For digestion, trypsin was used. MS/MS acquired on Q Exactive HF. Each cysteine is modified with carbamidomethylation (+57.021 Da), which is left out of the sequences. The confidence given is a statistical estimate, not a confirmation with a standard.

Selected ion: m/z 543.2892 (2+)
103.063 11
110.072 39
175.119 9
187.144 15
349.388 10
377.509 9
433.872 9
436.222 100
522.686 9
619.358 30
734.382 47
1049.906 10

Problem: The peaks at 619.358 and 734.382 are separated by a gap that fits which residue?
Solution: The two peaks differ by 115.024; this matches aspartate (D), residue mass 115.027.

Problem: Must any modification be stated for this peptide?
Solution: No reportable modification.

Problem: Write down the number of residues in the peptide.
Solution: The peptide is 9 residues long.

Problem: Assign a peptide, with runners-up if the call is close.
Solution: TIHDSTKQR (prob. 0.99)

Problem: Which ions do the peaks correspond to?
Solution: [(436.22, "y7++"), (734.38, "y6"), (110.07, "imm(H)"), (619.36, "y5"), (187.14, "a2"), (175.12, "y1")]

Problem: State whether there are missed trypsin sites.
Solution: The chain stayed uncut after K7, which makes 1.